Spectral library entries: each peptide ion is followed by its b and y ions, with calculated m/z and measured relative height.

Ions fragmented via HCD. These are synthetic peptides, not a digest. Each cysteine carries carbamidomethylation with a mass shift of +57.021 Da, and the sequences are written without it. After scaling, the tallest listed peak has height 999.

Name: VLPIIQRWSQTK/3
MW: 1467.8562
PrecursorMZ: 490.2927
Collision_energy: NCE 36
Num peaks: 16
147.113 330 y1
213.160 340 b2
248.160 360 y2
310.213 20 b3
376.219 50 y3
403.219 20 y6^2
463.251 120 y4
467.249 130 y7^2
523.791 999 y8^2
580.333 649 y9^2
628.859 879 y10^2
649.330 90 y5
805.432 190 y6
933.490 370 y7
1046.574 699 y8
1159.658 180 y9

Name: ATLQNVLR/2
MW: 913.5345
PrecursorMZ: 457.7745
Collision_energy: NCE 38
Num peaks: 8
173.092 210 b2
175.119 410 y1
288.203 170 y2
387.271 150 y3
501.314 719 y4
629.373 999 y5
742.457 629 y6
843.505 60 y7

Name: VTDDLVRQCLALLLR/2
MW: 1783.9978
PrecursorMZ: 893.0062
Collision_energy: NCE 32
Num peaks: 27
175.119 410 y1
201.123 40 b2
288.203 100 y2
401.287 90 y3
431.177 80 b4
514.371 40 y4
544.261 120 b5
571.845 40 y9^2
585.408 60 y5
600.806 50 b10^2
621.379 20 y10^2
636.324 100 b11^2
643.330 50 b6
677.921 979 y11^2
692.866 50 b12^2
698.492 40 y6
735.435 999 y12^2
749.408 20 b13^2
792.948 70 y13^2
799.431 80 b7
858.523 100 y7
986.582 190 y8
1087.520 20 b9
1271.641 90 b11
1384.725 80 b12
1497.809 60 b13
1610.893 80 b14

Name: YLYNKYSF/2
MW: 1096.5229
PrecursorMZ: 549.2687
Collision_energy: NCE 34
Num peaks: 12
166.086 390 y1
253.118 210 y2
277.155 639 b2
416.182 50 y3
440.218 60 b3
544.277 420 y4
658.320 310 y5
682.356 190 b5
821.383 999 y6
845.419 100 b6
932.451 70 b7
934.467 200 y7

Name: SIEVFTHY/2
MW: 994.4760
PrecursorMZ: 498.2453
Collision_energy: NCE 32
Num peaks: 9
182.081 140 y1
201.123 659 b2
284.132 80 y4^2
319.140 999 y2
330.166 210 b3
420.188 500 y3
567.256 420 y4
666.325 320 y5
795.367 759 y6

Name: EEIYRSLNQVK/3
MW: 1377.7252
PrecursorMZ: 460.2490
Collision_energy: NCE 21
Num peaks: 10
147.113 10 y1
246.181 20 y2
259.092 30 b2
422.754 380 y7^2
488.283 210 y4
504.285 999 y8^2
560.827 549 y9^2
601.367 30 y5
625.349 40 y10^2
688.399 50 y6

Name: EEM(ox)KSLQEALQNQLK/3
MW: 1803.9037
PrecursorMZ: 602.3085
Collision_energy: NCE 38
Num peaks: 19
147.113 549 y1
259.092 80 b2
260.197 410 y2
311.131 50 b5^2
372.224 80 y6^2
388.255 180 y3
406.128 60 b3
502.298 989 y4
534.223 40 b4
621.255 60 b5
630.357 959 y5
700.399 80 y12^2
743.441 999 y6
814.478 649 y7
862.398 40 b7
943.521 420 y8
991.440 50 b8
1071.579 60 y9
1271.695 40 y11

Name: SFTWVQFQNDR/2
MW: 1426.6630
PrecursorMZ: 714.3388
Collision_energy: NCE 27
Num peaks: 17
175.119 80 y1
235.108 240 b2
290.146 60 y2
336.155 230 b3
404.189 120 y3
453.725 20 y7^2
522.235 80 b4
532.247 180 y4
546.765 50 y8^2
597.289 80 y9^2
621.303 50 b5
679.316 430 y5
749.362 20 b6
807.374 999 y6
906.443 809 y7
1092.522 350 y8
1193.570 220 y9